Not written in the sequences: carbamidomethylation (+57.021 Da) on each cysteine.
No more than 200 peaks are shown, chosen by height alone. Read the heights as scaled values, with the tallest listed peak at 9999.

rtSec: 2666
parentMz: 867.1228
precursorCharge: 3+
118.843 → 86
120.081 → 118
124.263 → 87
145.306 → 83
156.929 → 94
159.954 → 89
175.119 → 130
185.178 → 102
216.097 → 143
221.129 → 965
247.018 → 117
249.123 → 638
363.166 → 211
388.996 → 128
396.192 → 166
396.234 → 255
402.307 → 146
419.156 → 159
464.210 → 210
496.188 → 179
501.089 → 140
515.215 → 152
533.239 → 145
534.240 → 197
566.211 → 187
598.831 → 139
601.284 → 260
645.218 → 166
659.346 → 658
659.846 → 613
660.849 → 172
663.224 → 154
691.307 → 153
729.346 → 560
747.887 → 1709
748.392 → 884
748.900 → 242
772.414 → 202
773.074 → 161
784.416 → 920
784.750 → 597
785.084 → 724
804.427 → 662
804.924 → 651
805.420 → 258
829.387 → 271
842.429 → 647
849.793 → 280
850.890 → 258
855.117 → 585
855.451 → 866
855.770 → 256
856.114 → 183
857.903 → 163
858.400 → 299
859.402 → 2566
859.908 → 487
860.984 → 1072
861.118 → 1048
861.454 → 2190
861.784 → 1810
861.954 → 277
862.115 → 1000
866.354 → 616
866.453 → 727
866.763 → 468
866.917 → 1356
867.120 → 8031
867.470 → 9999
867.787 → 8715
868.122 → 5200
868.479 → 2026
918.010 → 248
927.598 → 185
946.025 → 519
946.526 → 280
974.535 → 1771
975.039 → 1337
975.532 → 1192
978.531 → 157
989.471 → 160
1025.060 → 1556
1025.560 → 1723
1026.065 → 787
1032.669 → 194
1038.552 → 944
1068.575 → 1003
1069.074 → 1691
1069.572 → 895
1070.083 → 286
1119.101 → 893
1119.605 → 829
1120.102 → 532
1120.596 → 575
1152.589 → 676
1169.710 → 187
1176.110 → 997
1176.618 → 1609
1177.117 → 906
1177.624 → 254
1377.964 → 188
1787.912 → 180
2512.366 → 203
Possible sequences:
#1 TFNTSTGGLLLPSDTKRSQIYGSR (90%)
Elemental formula: C112H183N33O38
Precursor mass error: +2.5 ppm
Matched intensity: 47%
Organism: Homo sapiens
Residues the ladder does not order: T1-F2, G8-L10, P12-S23
Ion assignments: immonium F 120.081, y1 175.119, internal NT 216.097, a2 221.129, b2 249.123, b3 363.166, b4 464.210, b5-H2O 533.239, b7-H2O 691.307, y13++ 747.887, y13++ isotope 748.392, y13++ 2nd isotope 748.900, y22+++ 784.416, y22+++ isotope 784.750, y22+++ 2nd isotope 785.084, y14++ 804.427, y14++ isotope 804.924, y14++ 2nd isotope 805.420, prec-H2O+++ 861.118, prec-NH3+++ 861.454, prec-NH3+++ isotope 861.784, prec-NH3+++ 2nd isotope 862.115, prec+++ 867.120, y17++ 946.025, y17++ isotope 946.526, y18++ 974.535, y18++ isotope 975.039, y19++ 1025.060, y19++ isotope 1025.560, y19++ 2nd isotope 1026.065, y20++ 1068.575, y20++ isotope 1069.074, y20++ 2nd isotope 1069.572, y20++ 3rd isotope 1070.083, y21++ 1119.101, y21++ isotope 1119.605, y21++ 2nd isotope 1120.102, y21++ 3rd isotope 1120.596, y22++ 1176.110, y22++ isotope 1176.618, y22++ 2nd isotope 1177.117, y22++ 3rd isotope 1177.624

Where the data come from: Species sampled: Homo sapiens. Enzymatic digestion was performed using trypsin. Which fragmentation method? HCD.